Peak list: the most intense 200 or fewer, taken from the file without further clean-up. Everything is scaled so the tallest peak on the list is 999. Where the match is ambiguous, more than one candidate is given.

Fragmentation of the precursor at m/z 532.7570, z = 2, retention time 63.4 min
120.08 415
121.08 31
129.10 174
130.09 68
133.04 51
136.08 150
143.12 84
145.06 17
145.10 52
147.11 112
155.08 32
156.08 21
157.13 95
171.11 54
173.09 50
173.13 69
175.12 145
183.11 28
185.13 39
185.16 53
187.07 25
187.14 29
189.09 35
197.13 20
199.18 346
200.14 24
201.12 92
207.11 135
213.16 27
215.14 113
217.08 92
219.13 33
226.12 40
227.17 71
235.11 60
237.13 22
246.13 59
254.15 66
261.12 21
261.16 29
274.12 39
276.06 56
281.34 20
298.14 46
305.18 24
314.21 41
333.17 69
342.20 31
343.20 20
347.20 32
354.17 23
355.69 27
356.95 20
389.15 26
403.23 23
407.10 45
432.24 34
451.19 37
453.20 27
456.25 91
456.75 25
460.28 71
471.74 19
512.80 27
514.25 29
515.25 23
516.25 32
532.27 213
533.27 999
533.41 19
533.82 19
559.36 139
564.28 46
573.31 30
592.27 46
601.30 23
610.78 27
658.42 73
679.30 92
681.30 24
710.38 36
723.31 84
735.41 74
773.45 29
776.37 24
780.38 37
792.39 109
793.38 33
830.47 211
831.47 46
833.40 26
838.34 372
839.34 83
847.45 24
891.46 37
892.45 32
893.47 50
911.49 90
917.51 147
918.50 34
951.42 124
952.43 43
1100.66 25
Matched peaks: 147.11 y1 +K, 333.17 y3 +GE, 432.24 y4 +V, 592.27 y5 +C(cam), 723.31 y6 +M, 838.34 y7 +D, 951.42 y8 +L, 227.17 b2 +LL, 342.20 b3 +D, 129.10 y1-H2O, 130.09 y1-NH3, 199.18 a2, 314.21 a3, 407.10 int DMC(cam), 133.04 Imm-C(cam), 839.34 y7 iso1, 952.43 y8 iso1
Top candidate: LLDMC(cam)VGEK (confidence 99%)
Modified residues: carbamidomethylation on C5; Molecular formula: C44H77N11O15S2; Error: -4.5 ppm; Matched intensity: 24%; Backbone bonds with an ion: 7 of 8; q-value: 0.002; Source protein: peptidylprolyl isomerase (Fkbp11, A0A9J7FAH4); Location: 100-108; Organism: Cricetulus griseus; Specificity: one end was not made by the enzyme

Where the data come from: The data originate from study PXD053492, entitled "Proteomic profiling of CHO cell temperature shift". The sample comes from Cricetulus griseus. Sample conditions: strain: CHO-K1 (monoclonal antibody producing); material: cells; medium: SFM-II; treatment: temperature shift to 31 °C. The proteins had been digested by trypsin. Precursors were fragmented using HCD; instrument: Orbitrap Eclipse.